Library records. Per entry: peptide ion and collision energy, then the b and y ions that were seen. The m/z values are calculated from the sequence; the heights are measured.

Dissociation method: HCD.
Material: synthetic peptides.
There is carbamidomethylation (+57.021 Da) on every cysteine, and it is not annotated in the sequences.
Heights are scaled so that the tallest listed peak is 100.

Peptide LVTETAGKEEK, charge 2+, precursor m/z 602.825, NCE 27
147.113 7 y1
213.160 45 b2
276.155 16 y2
314.207 9 b3
381.703 2 y7++
405.198 3 y3
443.250 4 b4
446.225 2 y8++
496.748 100 y9++
529.772 1 b10++
533.293 2 y4
544.298 3 b5
546.283 21 y10++
590.314 16 y5
615.335 2 b6
661.352 16 y6
672.356 1 b7
762.399 27 y7
800.451 2 b8
891.442 15 y8
929.494 13 b9
992.490 85 y9
1058.536 6 b10
1091.558 3 y10

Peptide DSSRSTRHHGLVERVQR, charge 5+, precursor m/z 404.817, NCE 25
175.119 6 y1
203.066 3 b2
279.677 7 y4++
300.519 2 y7+++
303.178 3 y2
319.526 3 y8+++
344.198 12 y5++
355.504 17 b9+++
365.212 100 y9+++
374.511 26 b10+++
393.733 97 y6++
395.694 10 b7++
410.899 4 y10+++
412.206 7 b11+++
445.229 2 b12+++
450.275 34 y7++
464.223 62 b8++
478.785 81 y8++
525.626 6 y13+++
532.753 28 b9++
561.263 13 b10++
617.805 4 b11++
790.380 5 b7

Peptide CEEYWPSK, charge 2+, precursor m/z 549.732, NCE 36
147.113 15 y1
234.145 25 y2
290.081 21 b2
331.198 100 y3
419.123 25 b3
517.277 15 y4
582.186 4 b4
680.340 5 y5
768.266 1 b5
809.383 8 y6
865.319 1 b6
938.425 2 y7

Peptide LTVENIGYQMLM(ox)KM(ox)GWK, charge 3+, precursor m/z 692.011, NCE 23
147.113 2 y1
215.139 36 b2
443.250 3 b4
557.293 3 b5
592.785 1 y9++
670.377 4 b6
674.317 6 y10++
702.827 32 y11++
759.369 8 y12++
816.391 25 y13++
880.912 46 y14++
925.463 4 y7
930.446 100 y15++
980.970 31 y16++

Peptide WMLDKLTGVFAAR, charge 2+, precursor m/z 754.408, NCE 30
175.119 42 y1
318.127 49 b2
539.306 23 y10++
595.848 58 y11++
620.352 36 y6
661.368 34 y12++
721.399 100 y7
834.483 99 y8
962.578 39 y9
1077.605 50 y10
1190.689 66 y11

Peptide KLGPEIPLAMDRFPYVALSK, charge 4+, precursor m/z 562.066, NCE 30
147.113 13 y1
234.145 13 y2
242.186 2 b2
347.229 7 y3
368.224 7 b7++
396.261 2 b4
418.266 8 y4
517.334 5 y5
525.303 62 b5
536.625 87 y14+++
540.814 5 y9++
598.327 10 y10++
638.387 81 b6
663.847 27 y11++
699.366 100 y12++
734.903 4 b13++
755.908 44 y13++
777.451 3 y7
804.434 75 y14++
848.524 8 b8

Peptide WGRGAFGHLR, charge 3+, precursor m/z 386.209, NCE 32
175.119 35 y1
213.135 36 y3++
241.645 11 y4++
244.108 3 b2
264.638 1 b5++
288.203 43 y2
315.180 5 y5++
379.209 3 y7++
400.209 1 b3
425.262 22 y3
482.283 48 y4
485.770 100 y9++
528.268 10 b5
629.352 13 y5
675.336 3 b6
700.389 3 y6
732.358 11 b7
757.410 12 y7

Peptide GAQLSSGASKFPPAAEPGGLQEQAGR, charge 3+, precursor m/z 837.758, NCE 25
129.066 3 b2
175.119 2 y1
232.140 2 y2
257.124 24 b3
303.178 2 y3
344.672 1 y6++
370.208 9 b4
401.214 1 y7++
431.236 3 y4
457.241 9 b5
506.762 100 y10++
517.767 1 b11++
544.273 3 b6
560.279 4 y5
566.293 6 b12++
571.283 4 y11++
606.802 1 y12++
614.820 2 b13++
650.338 5 b14++
672.331 3 b8
685.857 8 b15++
688.337 7 y6
690.847 3 y14++
739.373 44 y15++
750.378 15 b16++
759.363 3 b9
798.904 1 b17++
801.421 2 y7
812.908 4 y16++
827.415 1 b18++
858.443 4 y8
876.955 3 y17++
887.458 4 b10
912.468 1 b20++
915.464 7 y9
920.471 8 y18++
955.990 4 y19++
976.497 1 b21++
984.500 14 y20++
1012.517 67 y10
1028.016 17 y21++
1034.526 24 b11
1071.532 32 y22++
1105.048 1 b23++
1128.074 12 y23++
1131.579 3 b12
1140.566 1 b24++
1141.560 6 y11
1212.597 4 y12
1283.634 2 y13
1299.669 2 b14
1370.706 3 b15
1380.687 6 y14
1477.739 6 y15
1499.749 17 b16
1624.808 1 y16

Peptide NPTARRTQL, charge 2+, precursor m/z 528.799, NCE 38
132.102 24 y1
212.103 35 b2
348.699 27 b6++
463.252 100 b8++
471.778 43 y8++
517.309 28 y4

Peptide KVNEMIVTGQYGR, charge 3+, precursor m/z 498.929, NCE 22
175.119 1 y1
232.140 5 y2
262.135 3 y4++
290.646 5 y5++
301.652 2 b5++
341.169 30 y6++
358.194 9 b6++
390.704 14 y7++
395.204 22 y3
407.728 8 b7++
447.246 1 y8++
458.252 17 b8++
471.256 7 b4
486.763 1 b9++
523.262 19 y4
580.284 67 y5
602.297 39 b5
681.331 100 y6
715.381 96 b6
780.400 25 y7
814.449 41 b7
893.484 2 y8
915.497 5 b8
1100.577 1 b10